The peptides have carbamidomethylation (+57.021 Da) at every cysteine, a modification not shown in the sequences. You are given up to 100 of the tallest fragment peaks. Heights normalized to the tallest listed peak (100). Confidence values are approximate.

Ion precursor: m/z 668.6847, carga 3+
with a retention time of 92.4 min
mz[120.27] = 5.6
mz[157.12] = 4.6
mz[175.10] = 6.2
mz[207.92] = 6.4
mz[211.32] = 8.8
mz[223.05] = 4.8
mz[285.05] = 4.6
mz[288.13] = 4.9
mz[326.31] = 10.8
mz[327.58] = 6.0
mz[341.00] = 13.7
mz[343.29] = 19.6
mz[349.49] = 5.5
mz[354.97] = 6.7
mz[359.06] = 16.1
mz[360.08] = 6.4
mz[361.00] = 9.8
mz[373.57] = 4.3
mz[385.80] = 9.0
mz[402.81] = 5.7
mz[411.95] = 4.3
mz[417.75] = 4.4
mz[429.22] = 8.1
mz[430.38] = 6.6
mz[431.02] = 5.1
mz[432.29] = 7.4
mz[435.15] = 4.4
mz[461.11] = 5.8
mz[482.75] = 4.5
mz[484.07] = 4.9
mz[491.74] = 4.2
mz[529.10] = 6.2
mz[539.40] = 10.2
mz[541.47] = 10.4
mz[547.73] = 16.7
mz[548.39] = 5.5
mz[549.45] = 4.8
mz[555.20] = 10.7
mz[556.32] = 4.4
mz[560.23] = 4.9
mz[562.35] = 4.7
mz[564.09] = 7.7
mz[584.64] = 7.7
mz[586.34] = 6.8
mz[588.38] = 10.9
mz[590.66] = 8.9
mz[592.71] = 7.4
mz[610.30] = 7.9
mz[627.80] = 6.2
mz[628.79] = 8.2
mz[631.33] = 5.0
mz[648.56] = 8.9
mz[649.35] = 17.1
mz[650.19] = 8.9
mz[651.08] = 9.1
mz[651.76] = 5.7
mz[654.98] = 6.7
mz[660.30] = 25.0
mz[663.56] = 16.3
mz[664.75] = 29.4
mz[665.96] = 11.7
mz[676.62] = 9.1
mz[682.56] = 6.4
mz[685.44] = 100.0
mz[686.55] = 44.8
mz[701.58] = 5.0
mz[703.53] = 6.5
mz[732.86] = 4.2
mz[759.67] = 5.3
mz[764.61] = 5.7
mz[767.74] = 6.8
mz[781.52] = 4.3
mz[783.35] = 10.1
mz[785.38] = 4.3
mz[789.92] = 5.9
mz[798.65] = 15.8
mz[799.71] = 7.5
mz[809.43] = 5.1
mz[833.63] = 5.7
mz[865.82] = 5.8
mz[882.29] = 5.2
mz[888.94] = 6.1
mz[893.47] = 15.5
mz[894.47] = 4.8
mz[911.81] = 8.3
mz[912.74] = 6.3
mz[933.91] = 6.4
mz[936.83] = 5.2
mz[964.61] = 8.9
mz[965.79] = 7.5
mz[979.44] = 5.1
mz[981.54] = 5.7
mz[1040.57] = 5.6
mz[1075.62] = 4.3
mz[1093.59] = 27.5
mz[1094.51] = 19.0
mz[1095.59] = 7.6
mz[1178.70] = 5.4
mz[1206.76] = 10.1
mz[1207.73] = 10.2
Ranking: {"RMFITDEAELLPNWLR": "confident, 99%"}
Molecular formula: C91H142N24O25S
Monoisotopic mass: 2003.0299 Da
Precursor mass error: +1.2 ppm
Share of listed intensity explained: 39%
Bond coverage: 9 of 15
Protein match: Chaperone protein HtpG (htpG, A9W1H7)
Residues: 299-314
Protein's organism: Methylorubrum extorquens
Precursor neutral mass: 2003.032 Da
Residues whose order the peaks leave open: R1-I4, D6-E7, N13-L15
Explained peaks: immonium F 120.27, y1-H2O+ 157.12, y1+ 175.10, y5++ 343.29, b8++ 482.75, b4+ 548.39, y4+ 588.38, b5+ 649.35, b5+ 13C 650.19, b11++ 660.30, y5+ 685.44, y5+ 13C 686.55, y6-NH3+ 781.52, y6+ 798.65, y6+ 13C 799.71, b7+ 893.47, b7+ 13C 894.47, b8+ 964.61, y8+ 1040.57, b9+ 1093.59, b9+ 13C 1094.51, b10+ 1206.76

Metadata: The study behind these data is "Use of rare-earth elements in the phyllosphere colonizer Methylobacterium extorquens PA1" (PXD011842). The sample originates from Methylorubrum extorquens PA1. Recorded for this sample: strain: PA1; material: bacterial cells; setting: in planta (Arabidopsis thaliana phyllosphere). Protein digestion was performed with trypsin. Measured on Orbitrap Fusion (HCD). MS2 resolution: low (0.5 m/z tolerance).